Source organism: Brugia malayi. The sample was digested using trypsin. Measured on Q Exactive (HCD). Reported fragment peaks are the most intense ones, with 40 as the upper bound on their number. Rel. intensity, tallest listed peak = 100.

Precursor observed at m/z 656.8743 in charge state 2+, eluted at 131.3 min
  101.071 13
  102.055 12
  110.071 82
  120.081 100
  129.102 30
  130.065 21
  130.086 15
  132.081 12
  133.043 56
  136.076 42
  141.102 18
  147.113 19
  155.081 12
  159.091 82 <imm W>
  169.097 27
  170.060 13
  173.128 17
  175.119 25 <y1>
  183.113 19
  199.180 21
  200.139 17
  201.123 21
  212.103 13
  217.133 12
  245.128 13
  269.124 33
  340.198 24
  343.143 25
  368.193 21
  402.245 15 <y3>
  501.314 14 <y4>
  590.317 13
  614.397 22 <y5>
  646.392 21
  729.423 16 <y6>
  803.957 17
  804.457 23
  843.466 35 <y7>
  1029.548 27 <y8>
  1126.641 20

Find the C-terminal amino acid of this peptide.
Arginine, R.

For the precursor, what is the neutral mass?
1311.734 Da, obtained as 2 × (m/z − 1.00728).

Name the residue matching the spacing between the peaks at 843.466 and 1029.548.
Difference 186.082, in line with tryptophan (W) (residue mass 186.079).

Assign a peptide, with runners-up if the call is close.
LGIWNDLVNLR (confidence 99%)

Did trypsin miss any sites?
No.